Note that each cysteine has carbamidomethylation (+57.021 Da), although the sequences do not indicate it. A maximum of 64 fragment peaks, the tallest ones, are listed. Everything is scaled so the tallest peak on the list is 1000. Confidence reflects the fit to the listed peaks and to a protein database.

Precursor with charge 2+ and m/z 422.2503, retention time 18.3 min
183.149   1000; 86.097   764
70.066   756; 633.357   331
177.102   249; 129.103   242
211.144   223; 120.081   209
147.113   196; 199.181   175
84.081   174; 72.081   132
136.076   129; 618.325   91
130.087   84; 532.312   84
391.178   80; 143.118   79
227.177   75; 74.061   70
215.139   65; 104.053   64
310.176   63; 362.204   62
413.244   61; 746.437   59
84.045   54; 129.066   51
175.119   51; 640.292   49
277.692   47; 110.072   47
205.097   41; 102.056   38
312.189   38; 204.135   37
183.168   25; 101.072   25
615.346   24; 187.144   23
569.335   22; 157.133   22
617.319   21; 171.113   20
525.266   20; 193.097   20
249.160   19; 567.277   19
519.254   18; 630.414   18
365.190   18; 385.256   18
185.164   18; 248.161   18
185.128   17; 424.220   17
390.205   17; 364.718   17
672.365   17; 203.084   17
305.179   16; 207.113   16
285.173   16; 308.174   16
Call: PITGIGGTK
Match probability: 99%
Also possible: -
Formula: C37H66N10O12 | Theoretical neutral mass: 842.4862 Da | Mass error: -0.1 ppm | Cleavages seen: 7 of 8 | From protein: Four and a half LIM domains protein 2 (PSYICH_LOCUS9701, A0A9P0GF47) | Location: 369-377 | Order not shown by the fragments: G4-I5
Peak annotations:
183.149   1000 = a2; 86.097   764 = L/I immonium
70.066   756 = P immonium; 633.357   331 = y7
177.102   249 = unknown; 129.103   242 = y1-H2O
211.144   223 = b2; 120.081   209 = unknown
147.113   196 = y1; 199.181   175 = unknown
84.081   174 = K-NH3 immonium; 72.081   132 = unknown
136.076   129 = unknown; 618.325   91 = unknown
130.087   84 = y1-NH3; 532.312   84 = y6
391.178   80 = unknown; 143.118   79 = internal-GI-CO
227.177   75 = unknown; 74.061   70 = T immonium
215.139   65 = internal-IT; 104.053   64 = unknown
310.176   63 = unknown; 362.204   62 = y4
413.244   61 = prec-H2O(2+); 746.437   59 = y8
84.045   54 = unknown; 129.066   51 = unknown
175.119   51 = unknown; 640.292   49 = unknown
277.692   47 = unknown; 110.072   47 = unknown
205.097   41 = unknown; 102.056   38 = unknown
312.189   38 = b3; 204.135   37 = unknown
183.168   25 = unknown; 101.072   25 = unknown
615.346   24 = y7-H2O; 187.144   23 = internal-IT-CO
569.335   22 = unknown; 157.133   22 = unknown
617.319   21 = unknown; 171.113   20 = internal-GI
525.266   20 = unknown; 193.097   20 = unknown
249.160   19 = unknown; 567.277   19 = unknown
519.254   18 = unknown; 630.414   18 = unknown
365.190   18 = unknown; 385.256   18 = unknown
185.164   18 = unknown; 248.161   18 = y2
185.128   17 = unknown; 424.220   17 = unknown
390.205   17 = unknown; 364.718   17 = y8-H2O(2+)
672.365   17 = unknown; 203.084   17 = unknown
305.179   16 = y3; 207.113   16 = unknown
285.173   16 = unknown; 308.174   16 = y7-H2O(2+)

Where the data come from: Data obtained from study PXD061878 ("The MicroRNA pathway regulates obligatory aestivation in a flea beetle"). The sample was sourced from Psylliodes chrysocephalus. Sample details: material: whole body, adult females (pool of 4). Digestion of the proteins employed trypsin. Spectra were recorded on Q Exactive using HCD fragmentation.